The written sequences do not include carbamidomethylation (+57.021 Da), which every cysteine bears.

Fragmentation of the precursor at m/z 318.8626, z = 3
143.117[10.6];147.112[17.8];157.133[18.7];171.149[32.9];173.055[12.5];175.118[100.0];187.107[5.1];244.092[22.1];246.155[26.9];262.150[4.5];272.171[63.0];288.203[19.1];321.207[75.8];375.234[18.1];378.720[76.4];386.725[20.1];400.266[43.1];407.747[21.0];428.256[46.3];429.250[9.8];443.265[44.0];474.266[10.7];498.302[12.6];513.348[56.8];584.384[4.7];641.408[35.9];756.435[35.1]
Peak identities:
- 175.118: y1+
- 272.171: y2+
- 400.266: y3+
- 513.348: y4+
- 584.384: y5+
- 641.408: y6+
- 321.207: y6++
- 756.435: y7+
- 378.720: y7++
- 428.256: y8++
- 171.149: a2+
- 173.055: int. DG
- 244.092: int. DGA
Possible sequences:
1) VVDGALKPR, near certain
Modified residues: none; Formula: C42H75N13O12; Explained intensity: 72%; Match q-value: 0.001; Residues the ladder does not order: none

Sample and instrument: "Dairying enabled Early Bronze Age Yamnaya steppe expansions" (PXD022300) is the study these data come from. Sample conditions: organism: Homo sapiens; material: dental calculus (ancient). enzyme=trypsin. Instrument | Q Exactive HF.